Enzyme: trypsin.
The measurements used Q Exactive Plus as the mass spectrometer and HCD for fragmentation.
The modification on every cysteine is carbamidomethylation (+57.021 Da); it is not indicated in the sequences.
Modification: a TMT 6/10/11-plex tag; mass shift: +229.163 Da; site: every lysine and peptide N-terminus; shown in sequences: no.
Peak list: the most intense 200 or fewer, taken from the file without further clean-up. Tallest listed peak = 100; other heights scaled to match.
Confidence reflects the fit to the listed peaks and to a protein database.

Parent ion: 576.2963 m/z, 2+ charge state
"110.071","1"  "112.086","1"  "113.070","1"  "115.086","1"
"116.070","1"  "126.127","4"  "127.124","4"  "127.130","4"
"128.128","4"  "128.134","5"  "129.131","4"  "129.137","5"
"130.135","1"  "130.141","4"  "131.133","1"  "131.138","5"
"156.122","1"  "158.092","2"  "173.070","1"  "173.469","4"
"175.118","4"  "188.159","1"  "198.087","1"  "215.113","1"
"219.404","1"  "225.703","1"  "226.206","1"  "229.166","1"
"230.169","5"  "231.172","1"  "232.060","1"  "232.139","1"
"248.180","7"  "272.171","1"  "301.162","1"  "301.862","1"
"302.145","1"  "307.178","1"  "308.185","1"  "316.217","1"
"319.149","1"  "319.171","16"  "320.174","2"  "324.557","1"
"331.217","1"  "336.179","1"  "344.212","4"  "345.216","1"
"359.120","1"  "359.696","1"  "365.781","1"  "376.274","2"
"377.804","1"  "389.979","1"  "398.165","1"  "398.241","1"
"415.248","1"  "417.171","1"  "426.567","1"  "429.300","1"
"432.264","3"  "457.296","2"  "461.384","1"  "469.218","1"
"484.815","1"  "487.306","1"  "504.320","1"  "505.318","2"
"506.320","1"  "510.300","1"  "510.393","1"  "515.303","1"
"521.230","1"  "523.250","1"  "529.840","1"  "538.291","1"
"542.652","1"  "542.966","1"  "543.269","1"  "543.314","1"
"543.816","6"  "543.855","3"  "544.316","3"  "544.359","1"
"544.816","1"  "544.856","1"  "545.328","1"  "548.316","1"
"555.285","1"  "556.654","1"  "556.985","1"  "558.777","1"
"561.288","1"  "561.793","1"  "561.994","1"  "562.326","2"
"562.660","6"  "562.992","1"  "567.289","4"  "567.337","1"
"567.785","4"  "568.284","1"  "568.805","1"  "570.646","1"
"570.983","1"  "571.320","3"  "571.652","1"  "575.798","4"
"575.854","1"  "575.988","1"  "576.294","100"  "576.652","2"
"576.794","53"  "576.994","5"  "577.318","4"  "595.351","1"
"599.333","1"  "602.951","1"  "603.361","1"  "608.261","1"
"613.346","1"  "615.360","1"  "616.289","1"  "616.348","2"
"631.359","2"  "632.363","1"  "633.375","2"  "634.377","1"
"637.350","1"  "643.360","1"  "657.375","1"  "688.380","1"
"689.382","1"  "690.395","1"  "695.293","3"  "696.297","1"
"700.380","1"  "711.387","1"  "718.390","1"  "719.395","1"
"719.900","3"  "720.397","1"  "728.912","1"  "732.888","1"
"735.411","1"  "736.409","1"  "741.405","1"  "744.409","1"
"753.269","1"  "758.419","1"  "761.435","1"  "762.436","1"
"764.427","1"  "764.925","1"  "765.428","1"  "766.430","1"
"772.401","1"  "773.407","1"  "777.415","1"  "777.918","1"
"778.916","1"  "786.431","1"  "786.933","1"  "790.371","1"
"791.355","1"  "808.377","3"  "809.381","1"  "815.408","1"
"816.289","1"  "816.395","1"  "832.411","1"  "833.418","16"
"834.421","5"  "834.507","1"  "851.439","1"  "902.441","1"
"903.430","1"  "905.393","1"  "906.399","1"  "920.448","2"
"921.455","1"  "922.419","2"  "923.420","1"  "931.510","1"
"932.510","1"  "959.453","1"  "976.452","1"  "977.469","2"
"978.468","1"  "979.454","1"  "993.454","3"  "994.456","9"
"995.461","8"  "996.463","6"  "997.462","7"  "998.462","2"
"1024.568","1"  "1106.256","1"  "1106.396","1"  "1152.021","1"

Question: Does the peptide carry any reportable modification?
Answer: The answer is no.

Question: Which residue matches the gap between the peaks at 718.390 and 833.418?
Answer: The gap amounts to 115.028; the matching residue is aspartate (D) at residue mass 115.027.

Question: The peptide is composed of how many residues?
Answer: A total of 9 residues.

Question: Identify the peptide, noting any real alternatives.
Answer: NLSSSDSGR
Estimated probability: 99%

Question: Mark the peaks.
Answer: immonium R-NH3 (112.086), tag reporter (126.127), tag reporter (127.124), tag reporter (127.130), tag reporter (128.128), tag reporter (128.134), tag reporter (129.131), tag reporter (129.137), tag reporter (130.135), tag reporter (130.141), tag reporter (131.133), tag reporter (131.138), y1-NH3 (158.092), y1 (175.118), y2-NH3 (215.113), intact tag (230.169), intact tag+i (231.172), y2 (232.139), y3-H2O (301.162), y3-NH3 (302.145), a1 (316.217), y3 (319.171), y3+i (320.174), b1 (344.212), b1+i (345.216), y4-NH3 (417.171), a2 (429.300), b2 (457.296), y5 (521.230), prec-H2O^2 (567.289), prec-NH3^2 (567.785), prec-NH3^2+i (568.284), prec^2 (576.294), prec^2+i (576.794), a4 (603.361), y6 (608.261), b4-H2O (613.346), b4 (631.359), b4+i (632.363), a5 (690.395), y7 (695.293), y7+i (696.297), b5-H2O (700.380), b5 (718.390), b5+i (719.395), y8-H2O (790.371), y8-NH3 (791.355), y8 (808.377), y8+i (809.381), b6-H2O (815.408), b6-NH3 (816.395), b6 (833.418), b6+i (834.421), b7-H2O (902.441), b7-NH3 (903.430), b7 (920.448), b7+i (921.455), b8-H2O (959.453), b8 (977.469), b8+i (978.468)